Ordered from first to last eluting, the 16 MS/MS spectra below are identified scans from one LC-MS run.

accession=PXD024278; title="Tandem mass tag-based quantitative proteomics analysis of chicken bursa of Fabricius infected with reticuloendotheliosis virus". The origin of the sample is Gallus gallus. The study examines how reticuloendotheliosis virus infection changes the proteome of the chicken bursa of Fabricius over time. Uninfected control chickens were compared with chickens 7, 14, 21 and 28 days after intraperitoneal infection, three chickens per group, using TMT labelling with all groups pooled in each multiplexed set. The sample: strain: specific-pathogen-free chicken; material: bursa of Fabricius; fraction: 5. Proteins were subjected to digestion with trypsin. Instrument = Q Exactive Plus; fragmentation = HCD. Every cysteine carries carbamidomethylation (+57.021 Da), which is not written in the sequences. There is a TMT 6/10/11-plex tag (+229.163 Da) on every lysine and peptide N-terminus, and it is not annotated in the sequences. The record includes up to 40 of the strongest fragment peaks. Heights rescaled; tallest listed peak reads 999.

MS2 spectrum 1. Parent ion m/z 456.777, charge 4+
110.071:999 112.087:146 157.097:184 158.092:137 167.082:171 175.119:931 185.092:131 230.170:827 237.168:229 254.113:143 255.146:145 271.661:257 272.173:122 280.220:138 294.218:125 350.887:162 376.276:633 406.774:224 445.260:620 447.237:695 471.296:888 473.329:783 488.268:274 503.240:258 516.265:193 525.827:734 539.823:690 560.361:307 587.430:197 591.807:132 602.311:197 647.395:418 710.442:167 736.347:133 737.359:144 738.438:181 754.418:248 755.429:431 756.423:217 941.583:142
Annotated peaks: 376.28 [y1 +K]; 473.33 [y2 +P]; 237.17 [y2²⁺]; 560.36 [y3 +S]; 647.40 [y4 +S]; 587.43 [b1 +K]; 294.22 [b1²⁺]; 406.77 [b3²⁺ +PQ]; 941.58 [b4 +E]; 471.30 [b4²⁺]; 539.82 [b5²⁺ +H]; 272.17 [y3-NH3²⁺]; 157.10 [int(PS-CO)]; 167.08 [int(PS-H2O)]; 185.09 [int(PS)]; 110.07 [imm(H)]; 230.17 [cleaved tag]
Best match: KPQEHPSSPK as its M+2 isotope
ID confidence: 99%
PTMs: only the fixed ones; Bonds covered: 8 of 9; Protein: PDZ and LIM domain protein 7 (PDLIM7, A0A0E4AX31); Precursor neutral mass: 1823.079 Da (M+2 peak); Order not shown by the fragments: P2-Q3

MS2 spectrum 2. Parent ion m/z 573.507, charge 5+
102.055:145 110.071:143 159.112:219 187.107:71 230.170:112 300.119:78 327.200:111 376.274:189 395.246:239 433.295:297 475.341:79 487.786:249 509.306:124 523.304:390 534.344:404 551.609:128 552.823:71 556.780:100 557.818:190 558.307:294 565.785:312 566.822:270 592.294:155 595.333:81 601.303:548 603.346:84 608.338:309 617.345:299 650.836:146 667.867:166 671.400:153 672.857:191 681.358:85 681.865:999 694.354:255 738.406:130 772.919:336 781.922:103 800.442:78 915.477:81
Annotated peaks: 376.27 [y1 +K]; 433.30 [y2 +G]; 534.34 [y3 +T]; 671.40 [y4 +H]; 800.44 [y5 +E]; 915.48 [y6 +D]; 565.79 [y8²⁺ +SQ]; 601.30 [y9²⁺ +A]; 650.84 [y10²⁺ +V]; 694.35 [y11²⁺ +S]; 395.25 [b3²⁺ +SKD]; 487.79 [b5²⁺ +QG]; 523.30 [b6²⁺ +A]; 566.82 [b7²⁺ +S]; 617.35 [b8²⁺ +T]; 681.87 [b9²⁺ +E]; 738.41 [b10²⁺ +I]; 781.92 [b11²⁺ +S]; 327.20 [y4-H2O²⁺]; 556.78 [y8-H2O²⁺]; 592.29 [y9-H2O²⁺]; 557.82 [b7-H2O²⁺]; 558.31 [b7-NH3²⁺]; 608.34 [b8-H2O²⁺]; 672.86 [b9-H2O²⁺]; 772.92 [b11-H2O²⁺]; 159.11 [int(SV-CO)]; 187.11 [int(SV)]; 102.06 [imm(E)]; 110.07 [imm(H)]; 230.17 [cleaved tag]
Best match: SKDQGASTEISVASQDEHTGK as its M+1 isotope
ID confidence: 99%
PTMs: only the fixed ones; Bonds covered: 16 of 20; Protein: Family with sequence similarity 129 member A (FAM129A, A0A8V0YCB0); Precursor neutral mass: 2862.499 Da (M+1 peak); Order not shown by the fragments: S1-D3, Q4-G5, S14-Q15

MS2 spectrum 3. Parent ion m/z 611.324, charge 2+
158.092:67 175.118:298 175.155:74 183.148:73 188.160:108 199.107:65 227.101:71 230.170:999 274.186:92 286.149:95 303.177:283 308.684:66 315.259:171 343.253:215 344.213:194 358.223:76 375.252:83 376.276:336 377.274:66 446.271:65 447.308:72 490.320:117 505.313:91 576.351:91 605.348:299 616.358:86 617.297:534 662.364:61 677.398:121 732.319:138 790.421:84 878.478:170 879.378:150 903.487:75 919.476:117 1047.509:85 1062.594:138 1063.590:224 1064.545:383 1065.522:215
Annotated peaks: 175.12 [y1 +R]; 303.18 [y2 +Q]; 617.30 [y5 +GQE]; 732.32 [y6 +N[Deamidated]]; 343.25 [b1 +I]; 490.32 [b2 +F]; 605.35 [b3 +N[Deamidated]]; 662.36 [b4 +G]; 790.42 [b5 +Q]; 919.48 [b6 +E]; 158.09 [y1-NH3]; 286.15 [y2-NH3]; 315.26 [a1]; 230.17 [cleaved tag]
Best match: IFN[Deamidated]GQEQR
ID confidence: 99%
PTMs: deamidation on N3; Bonds covered: 7 of 7; Protein: Structural maintenance of chromosomes flexible hinge domain-containing protein 1 (SMCHD1, A0A8V0X257); Precursor neutral mass: 1220.633 Da; Order not shown by the fragments: none

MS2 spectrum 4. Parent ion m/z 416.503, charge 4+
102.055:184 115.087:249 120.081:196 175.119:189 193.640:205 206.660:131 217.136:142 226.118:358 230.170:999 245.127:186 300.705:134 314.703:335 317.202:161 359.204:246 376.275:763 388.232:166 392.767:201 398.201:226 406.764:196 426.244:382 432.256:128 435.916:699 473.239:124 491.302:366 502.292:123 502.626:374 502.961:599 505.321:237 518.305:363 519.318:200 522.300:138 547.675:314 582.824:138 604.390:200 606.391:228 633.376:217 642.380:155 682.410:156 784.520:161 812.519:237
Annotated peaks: 376.28 [y1 +K]; 426.24 [y5²⁺]; 518.31 [y7²⁺ +AI]; 582.82 [y8²⁺ +E]; 193.64 [b1²⁺ +R]; 314.70 [b3²⁺ +IE]; 812.52 [b5 +AI]; 406.76 [b5²⁺]; 519.32 [b7²⁺ +PQ]; 682.41 [b4-NH3]; 784.52 [a5]; 102.06 [imm(E)]; 230.17 [cleaved tag]
Best match: RIEAIPQIDK, carrying a sodium ion in place of a proton (+21.982 Da) at an undetermined site
ID confidence: 90%
Protein: Glutathione S-transferase class-mu 26 kDa isozyme (P08515); Precursor neutral mass: 1661.983 Da

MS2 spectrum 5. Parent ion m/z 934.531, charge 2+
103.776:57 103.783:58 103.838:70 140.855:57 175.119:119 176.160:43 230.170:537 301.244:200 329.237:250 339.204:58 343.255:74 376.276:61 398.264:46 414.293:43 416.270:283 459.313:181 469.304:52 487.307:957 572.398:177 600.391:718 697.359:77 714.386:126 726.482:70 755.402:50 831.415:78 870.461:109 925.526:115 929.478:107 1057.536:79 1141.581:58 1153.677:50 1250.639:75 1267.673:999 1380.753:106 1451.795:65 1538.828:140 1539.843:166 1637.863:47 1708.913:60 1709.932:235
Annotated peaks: 175.12 [y1 +R]; 714.39 [y6]; 929.48 [y8 +SQ]; 1057.54 [y9 +Q]; 1267.67 [y11 +PI]; 1380.75 [y12 +I]; 1538.83 [y14 +SA]; 329.24 [b1 +V]; 416.27 [b2 +S]; 487.31 [b3 +A]; 600.39 [b4 +I]; 1153.68 [b9]; 1451.80 [b12 +PNS]; 697.36 [y6-NH3]; 1250.64 [y11-NH3]; 398.26 [b2-H2O]; 301.24 [a1]; 459.31 [a3]; 572.40 [a4]; 925.53 [parent-NH3²⁺]; 339.20 [int(PIQ)]; 230.17 [cleaved tag]; 1539.84 [y14 iso1]
Best match: VSAIPIQSQPNSQIR as its M+1 isotope
ID confidence: 99%
PTMs: only the fixed ones; Bonds covered: 9 of 14; Protein: Death-inducer obliterator 1 (DIDO1, A0A8V0ZVZ7); Precursor neutral mass: 1867.047 Da (M+1 peak); Order not shown by the fragments: P5-I6, S8-Q9, P10-S12, Q13-I14

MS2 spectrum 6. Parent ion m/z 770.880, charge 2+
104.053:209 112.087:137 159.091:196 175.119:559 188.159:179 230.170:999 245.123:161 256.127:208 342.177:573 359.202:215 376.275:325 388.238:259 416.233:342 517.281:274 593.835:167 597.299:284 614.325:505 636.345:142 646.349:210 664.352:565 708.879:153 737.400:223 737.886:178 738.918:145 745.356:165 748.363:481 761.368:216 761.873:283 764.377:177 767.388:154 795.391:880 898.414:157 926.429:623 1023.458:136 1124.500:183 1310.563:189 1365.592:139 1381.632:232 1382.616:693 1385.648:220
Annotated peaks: 175.12 [y1 +R]; 359.20 [y3 +PS]; 614.33 [y6 +PGT]; 745.36 [y7 +M]; 416.23 [b2 +GE]; 517.28 [b3 +T]; 664.35 [b4 +F]; 795.39 [b5 +M]; 926.43 [b6 +M]; 245.12 [y2-NH3]; 342.18 [y3-NH3]; 597.30 [y6-NH3]; 388.24 [a2]; 761.37 [parent-H2O²⁺]; 761.87 [parent-NH3²⁺]; 256.13 [int(PGT)]; 104.05 [imm(M)]; 112.09 [imm(R-NH3)]; 230.17 [cleaved tag]
Best match: GETFMMPGTPSR as its M+1 isotope
ID confidence: 99%
PTMs: only the fixed ones; Bonds covered: 7 of 11; Protein: Inositol 1,4,5-trisphosphate receptor (ITPR3, A0A8V1ACE6); Precursor neutral mass: 1539.745 Da (M+1 peak); Order not shown by the fragments: G1-E2, P7-T9, P10-S11

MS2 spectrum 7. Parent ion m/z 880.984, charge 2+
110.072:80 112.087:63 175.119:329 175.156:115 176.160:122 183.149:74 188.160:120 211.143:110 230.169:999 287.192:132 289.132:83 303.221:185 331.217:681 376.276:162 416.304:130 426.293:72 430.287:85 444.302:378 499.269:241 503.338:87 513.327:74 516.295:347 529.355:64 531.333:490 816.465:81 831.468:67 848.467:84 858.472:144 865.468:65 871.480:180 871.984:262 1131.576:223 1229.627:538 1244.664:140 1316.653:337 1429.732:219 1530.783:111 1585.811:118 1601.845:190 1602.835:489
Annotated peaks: 175.12 [y1 +R]; 516.30 [y4 +PLM]; 1229.63 [y11]; 1316.65 [y12 +S]; 1429.73 [y13 +I]; 331.22 [b1 +T]; 444.30 [b2 +I]; 531.33 [b3 +S]; 816.47 [b6 +PST]; 1131.58 [b9 +SNN]; 1244.66 [b10 +I]; 289.13 [y2-NH3]; 499.27 [y4-NH3]; 426.29 [b2-H2O]; 513.33 [b3-H2O]; 303.22 [a1]; 416.30 [a2]; 503.34 [a3]; 871.48 [parent-H2O²⁺]; 183.15 [int(IP-CO)]; 211.14 [int(IP)]; 112.09 [imm(R-NH3)]; 230.17 [cleaved tag]; 871.98 [parent-H2O²⁺ iso1]
Best match: TISPSTSNNIPLMR as its M+1 isotope
ID confidence: 99%
PTMs: only the fixed ones; Bonds covered: 7 of 13; Protein: Serine/threonine-protein kinase (PRKD3, E1C6T4); Precursor neutral mass: 1759.953 Da (M+1 peak); Order not shown by the fragments: P4-T6, S7-N9, P11-M13

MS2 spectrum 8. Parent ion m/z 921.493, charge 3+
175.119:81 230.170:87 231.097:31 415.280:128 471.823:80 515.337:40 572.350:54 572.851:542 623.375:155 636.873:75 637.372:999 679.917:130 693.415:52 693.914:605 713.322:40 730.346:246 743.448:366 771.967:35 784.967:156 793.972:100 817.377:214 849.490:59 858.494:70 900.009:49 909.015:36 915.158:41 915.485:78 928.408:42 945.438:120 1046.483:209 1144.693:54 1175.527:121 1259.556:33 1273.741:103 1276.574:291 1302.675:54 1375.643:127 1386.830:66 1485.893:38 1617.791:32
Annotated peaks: 175.12 [y1 +R]; 730.35 [y6]; 817.38 [y7 +S]; 945.44 [y8 +Q]; 1046.48 [y9 +T]; 1175.53 [y10 +E]; 1276.57 [y11 +T]; 1375.64 [y12 +V]; 415.28 [b3²⁺ +IKE]; 471.82 [b4²⁺ +I]; 515.34 [b5²⁺ +S]; 1144.69 [b6 +D]; 572.85 [b6²⁺]; 1273.74 [b7 +E]; 637.37 [b7²⁺]; 1386.83 [b8 +I]; 693.91 [b8²⁺]; 1485.89 [b9 +V]; 743.45 [b9²⁺]; 793.97 [b10²⁺ +T]; 858.49 [b11²⁺ +E]; 909.02 [b12²⁺ +T]; 713.32 [y6-NH3]; 928.41 [y8-NH3]; 1259.56 [y11-NH3]; 784.97 [b10-H2O²⁺]; 849.49 [b11-H2O²⁺]; 900.01 [b12-H2O²⁺]; 915.16 [parent-H2O³⁺]; 915.49 [parent-NH3³⁺]; 231.10 [int(TE)]; 230.17 [cleaved tag]
Best match: IKEISDEIVTETQSPTNNER as its M+1 isotope
ID confidence: 99%
PTMs: only the fixed ones; Bonds covered: 13 of 19; Protein: Marker of proliferation Ki-67 (MKI67, A0A8V0XI12); Precursor neutral mass: 2761.457 Da (M+1 peak); Order not shown by the fragments: I1-E3, P15-E19

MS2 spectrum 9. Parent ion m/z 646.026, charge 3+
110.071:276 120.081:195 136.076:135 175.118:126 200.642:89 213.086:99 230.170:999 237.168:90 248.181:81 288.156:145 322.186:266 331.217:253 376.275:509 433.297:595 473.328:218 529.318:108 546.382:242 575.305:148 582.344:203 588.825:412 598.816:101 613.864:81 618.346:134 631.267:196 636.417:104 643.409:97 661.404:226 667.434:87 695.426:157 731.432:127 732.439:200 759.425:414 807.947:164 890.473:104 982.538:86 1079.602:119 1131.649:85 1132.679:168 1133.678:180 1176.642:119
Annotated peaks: 376.28 [y1 +K]; 433.30 [y2 +G]; 546.38 [y3 +L]; 661.40 [y4 +D]; 732.44 [y5 +A]; 982.54 [y7 +SY]; 1176.64 [y9 +PP]; 588.83 [y9²⁺]; 331.22 [b1 +T]; 575.31 [b3 +PM[Oxidation]]; 759.43 [b5 +AI]; 582.34 [b4-CH4SO]; 695.43 [b5-CH4SO]; 731.43 [a5]; 631.27 [int(PPSYAD)]; 136.08 [imm(Y)]; 230.17 [cleaved tag]
Best match: TPM[Oxidation]AIPPSYADLGK as its M+1 isotope
ID confidence: 95%
PTMs: oxidation on M3; Bonds covered: 9 of 13; Protein: Non-selective voltage-gated ion channel VDAC2 (VDAC2, A0A8V0ZV58); Precursor neutral mass: 1935.056 Da (M+1 peak); Order not shown by the fragments: P2-M3, A4-I5, S8-Y9

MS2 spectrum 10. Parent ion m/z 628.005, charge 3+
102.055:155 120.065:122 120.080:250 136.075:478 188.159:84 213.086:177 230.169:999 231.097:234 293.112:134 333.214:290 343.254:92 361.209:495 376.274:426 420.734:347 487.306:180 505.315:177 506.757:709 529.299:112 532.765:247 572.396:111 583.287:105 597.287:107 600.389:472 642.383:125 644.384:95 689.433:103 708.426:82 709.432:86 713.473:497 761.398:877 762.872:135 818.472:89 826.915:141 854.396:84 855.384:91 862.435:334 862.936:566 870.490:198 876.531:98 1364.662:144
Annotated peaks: 376.27 [y1 +K]; 505.32 [y2 +E]; 689.43 [y4 +AI]; 818.47 [y5 +E]; 506.76 [y7²⁺ +GD[Cation:Na]]; 761.40 [y12²⁺]; 361.21 [b1 +M]; 529.30 [b3 +PA]; 642.38 [b4 +I]; 870.49 [b6 +LD]; 487.31 [y2-H2O]; 600.39 [y3-H2O]; 333.21 [a1]; 102.06 [imm(E)]; 230.17 [cleaved tag]
Best match: MPAILDGDEAIEK and a sodium ion in place of a proton (+21.982 Da), position not fixed by the fragments
ID confidence: 90%
Protein: Abasic site processing protein HMCES (HMCES, Q5ZJT1); Precursor neutral mass: 1880.993 Da

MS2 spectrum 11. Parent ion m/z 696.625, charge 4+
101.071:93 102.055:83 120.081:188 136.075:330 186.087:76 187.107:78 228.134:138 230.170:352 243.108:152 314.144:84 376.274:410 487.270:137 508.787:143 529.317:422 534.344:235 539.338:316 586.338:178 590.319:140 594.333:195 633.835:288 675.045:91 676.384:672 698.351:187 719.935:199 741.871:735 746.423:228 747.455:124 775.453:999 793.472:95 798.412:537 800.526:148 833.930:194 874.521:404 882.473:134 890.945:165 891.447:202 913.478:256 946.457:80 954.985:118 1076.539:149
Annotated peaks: 376.27 [y1 +K]; 534.34 [y3 +AS]; 746.42 [y5 +PD]; 508.79 [y8²⁺ +GGR]; 590.32 [y9²⁺ +Y]; 633.84 [y10²⁺ +S]; 698.35 [y11²⁺ +E]; 741.87 [y12²⁺ +S]; 798.41 [y13²⁺ +L]; 833.93 [y14²⁺ +A]; 890.95 [y15²⁺ +N]; 954.99 [y16²⁺ +Q]; 529.32 [b3 +AID]; 676.38 [b4 +F]; 775.45 [b5 +V]; 874.52 [b6 +V]; 747.46 [a5]; 186.09 [int(NA)]; 228.13 [int(VQ)]; 243.11 [int(QN)]; 314.14 [int(QNA)]; 101.07 [imm(Q)]; 102.06 [imm(E)]; 120.08 [imm(F)]; 136.08 [imm(Y)]; 230.17 [cleaved tag]; 891.45 [y15²⁺ iso1]
Best match: AIDFVVQNALSESYGGRPDASK as its M+1 isotope
ID confidence: 99%
PTMs: only the fixed ones; Bonds covered: 15 of 21; Protein: von Willebrand factor (VWF, F5XVB5); Precursor neutral mass: 2782.471 Da (M+1 peak); Order not shown by the fragments: A1-D3, G15-R17, P18-D19, A20-S21

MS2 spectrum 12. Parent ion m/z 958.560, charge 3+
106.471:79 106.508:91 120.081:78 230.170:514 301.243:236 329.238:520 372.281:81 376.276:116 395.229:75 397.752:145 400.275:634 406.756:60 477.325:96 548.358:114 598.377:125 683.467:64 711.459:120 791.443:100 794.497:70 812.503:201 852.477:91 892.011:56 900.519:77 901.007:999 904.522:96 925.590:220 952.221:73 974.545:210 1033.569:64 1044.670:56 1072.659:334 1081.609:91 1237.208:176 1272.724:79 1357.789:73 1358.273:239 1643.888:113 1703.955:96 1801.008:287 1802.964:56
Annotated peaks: 376.28 [y1 +K]; 477.33 [y2 +T]; 548.36 [y3 +A]; 791.44 [y5 +NE]; 904.52 [y6 +L]; 1033.57 [y7 +E]; 1703.96 [y11]; 852.48 [y11²⁺]; 1801.01 [y12 +P]; 901.01 [y12²⁺]; 974.55 [y13²⁺ +F]; 1081.61 [y15²⁺ +TL]; 1237.21 [y18²⁺ +PTI]; 1272.72 [y19²⁺ +A]; 329.24 [b1 +V]; 400.28 [b2 +A]; 598.38 [b4 +PT]; 711.46 [b5 +I]; 812.50 [b6 +T]; 925.59 [b7 +L]; 1072.66 [b8 +F]; 892.01 [y12-H2O²⁺]; 794.50 [b6-H2O]; 301.24 [a1]; 372.28 [a2]; 683.47 [a5]; 1044.67 [a8]; 952.22 [parent-H2O³⁺]; 120.08 [imm(F)]; 230.17 [cleaved tag]
Best match: VAPTITLFPPSKEELNEATK as its M+1 isotope
ID confidence: 99%
PTMs: only the fixed ones; Bonds covered: 14 of 19; Precursor neutral mass: 2872.658 Da (M+1 peak); Order not shown by the fragments: P3-T4, P10-E13, N16-E17

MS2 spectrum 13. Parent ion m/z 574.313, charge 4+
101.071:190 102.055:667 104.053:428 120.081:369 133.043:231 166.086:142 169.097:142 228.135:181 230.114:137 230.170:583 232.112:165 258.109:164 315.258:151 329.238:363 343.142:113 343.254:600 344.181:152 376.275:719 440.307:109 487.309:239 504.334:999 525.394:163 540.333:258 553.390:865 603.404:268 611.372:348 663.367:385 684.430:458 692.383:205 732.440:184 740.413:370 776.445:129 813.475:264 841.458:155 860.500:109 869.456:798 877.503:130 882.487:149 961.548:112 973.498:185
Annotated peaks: 376.28 [y1 +K]; 504.33 [y2 +Q]; 603.40 [y3 +V]; 732.44 [y4 +E]; 860.50 [y5 +Q]; 961.55 [y6 +T]; 343.25 [b1 +L]; 440.31 [b2 +P]; 553.39 [b3 +L]; 684.43 [b4 +M]; 813.48 [b5 +E]; 973.50 [b6 +C]; 487.31 [y2-NH3]; 315.26 [a1]; 525.39 [a3]; 228.14 [int(VQ)]; 230.11 [int(TQ)]; 258.11 [int(QE)]; 101.07 [imm(Q)]; 102.06 [imm(E)]; 104.05 [imm(M)]; 133.04 [imm(C(cam))]; 230.17 [cleaved tag]
Best match: LPLMECVQMTQEVQK as its M+2 isotope
ID confidence: 99%
PTMs: only the fixed ones; Bonds covered: 12 of 14; Precursor neutral mass: 2293.223 Da (M+2 peak); Order not shown by the fragments: V7-M9

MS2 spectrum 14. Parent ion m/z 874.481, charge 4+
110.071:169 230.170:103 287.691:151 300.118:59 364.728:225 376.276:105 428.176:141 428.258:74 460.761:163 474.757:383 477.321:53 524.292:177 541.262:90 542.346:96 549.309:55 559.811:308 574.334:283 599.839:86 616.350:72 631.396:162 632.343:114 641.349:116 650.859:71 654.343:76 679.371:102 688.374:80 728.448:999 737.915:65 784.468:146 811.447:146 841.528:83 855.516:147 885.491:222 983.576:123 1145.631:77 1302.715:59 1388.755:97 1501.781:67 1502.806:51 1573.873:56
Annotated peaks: 376.28 [y1 +K]; 477.32 [y2 +T]; 287.69 [y3²⁺ +P]; 631.40 [y4 +G]; 728.45 [y5 +P]; 364.73 [y5²⁺]; 841.53 [y6 +L]; 574.33 [b4]; 784.47 [b6 +PL]; 855.52 [b7 +A]; 983.58 [b8 +Q]; 1501.78 [b13]; 300.12 [int(PSD)]; 428.18 [int(QPSD)]; 541.26 [int(PSDQL)]; 654.34 [int(PSDQLL)]; 230.17 [cleaved tag]
Best match: GSSLPLAQNTTMAQELQPSDQLLLPGPTK as its M+1 isotope
ID confidence: 90%
PTMs: only the fixed ones; Bonds covered: 11 of 28; Protein: AT-hook containing transcription factor 1 (AHCTF1, A0A8V0Y5R2); Precursor neutral mass: 3493.895 Da (M+1 peak); Order not shown by the fragments: G1-L4, P5-L6, N9-A13, Q14-L23

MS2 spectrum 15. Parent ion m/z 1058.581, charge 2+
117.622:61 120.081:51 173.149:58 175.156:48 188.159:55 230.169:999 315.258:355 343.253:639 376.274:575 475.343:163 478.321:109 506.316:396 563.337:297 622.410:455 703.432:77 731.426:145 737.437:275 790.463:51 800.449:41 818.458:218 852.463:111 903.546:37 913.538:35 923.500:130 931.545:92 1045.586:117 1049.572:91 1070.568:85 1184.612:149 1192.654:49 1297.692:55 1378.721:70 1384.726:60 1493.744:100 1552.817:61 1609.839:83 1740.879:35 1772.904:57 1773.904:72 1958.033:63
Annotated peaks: 376.27 [y1 +K]; 475.34 [y2 +V]; 622.41 [y3 +F]; 737.44 [y4 +D]; 852.46 [y5 +D]; 923.50 [y6 +A]; 1070.57 [y7 +F]; 1184.61 [y8 +N]; 1297.69 [y9 +I]; 1384.73 [y10 +S]; 1552.82 [y12 +PA]; 1609.84 [y13 +G]; 1772.90 [y14 +Y]; 343.25 [b1 +L]; 506.32 [b2 +Y]; 563.34 [b3 +G]; 731.43 [b5 +PA]; 818.46 [b6 +S]; 931.55 [b7 +I]; 1045.59 [b8 +N]; 1192.65 [b9 +F]; 1378.72 [b11 +AD]; 1493.74 [b12 +D]; 800.45 [b6-H2O]; 913.54 [b7-H2O]; 315.26 [a1]; 478.32 [a2]; 703.43 [a5]; 790.46 [a6]; 903.55 [a7]; 1049.57 [parent-NH3²⁺]; 120.08 [imm(F)]; 230.17 [cleaved tag]; 1773.90 [y14 iso1]
Best match: LYGPASINFADDFVK as its M+1 isotope
ID confidence: 99%
PTMs: only the fixed ones; Bonds covered: 13 of 14; Protein: Serpin H1 (SERPINH1, P13731); Precursor neutral mass: 2115.147 Da (M+1 peak); Order not shown by the fragments: P4-A5

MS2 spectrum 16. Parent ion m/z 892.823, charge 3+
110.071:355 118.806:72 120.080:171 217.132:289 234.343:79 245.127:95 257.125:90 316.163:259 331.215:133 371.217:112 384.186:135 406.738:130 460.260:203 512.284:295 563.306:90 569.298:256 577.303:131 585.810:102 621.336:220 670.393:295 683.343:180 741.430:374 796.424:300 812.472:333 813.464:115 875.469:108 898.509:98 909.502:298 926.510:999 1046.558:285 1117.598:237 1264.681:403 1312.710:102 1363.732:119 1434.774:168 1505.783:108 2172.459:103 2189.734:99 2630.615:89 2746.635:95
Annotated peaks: 569.30 [y5]; 683.34 [y6 +N]; 796.42 [y7 +L]; 909.50 [y8 +L]; 1046.56 [y9 +H]; 1117.60 [y10 +A]; 1264.68 [y11 +F]; 1363.73 [y12 +V]; 1434.77 [y13 +A]; 1505.78 [y14 +A]; 875.47 [y16²⁺ +PF]; 331.22 [b1 +T]; 460.26 [b2 +E]; 670.39 [b4 +PL]; 741.43 [b5 +A]; 812.47 [b6 +A]; 926.51 [b7 +N]; 1312.71 [b11]; 384.19 [y3-NH3]; 898.51 [a7]; 217.13 [int(PF-CO)]; 245.13 [int(PF)]; 257.13 [int(AAN)]; 316.16 [int(PFA)]; 110.07 [imm(H)]; 120.08 [imm(F)]
Best match: TEPLAANPFAAVFAHLLNPAPER as its M+1 isotope
ID confidence: 99%
PTMs: only the fixed ones; Bonds covered: 16 of 22; Protein: CCR4-NOT transcription complex subunit 11 (CNOT11, A0A1D5PEY3); Precursor neutral mass: 2675.447 Da (M+1 peak); Order not shown by the fragments: P3-L4, P8-F9, P19-R23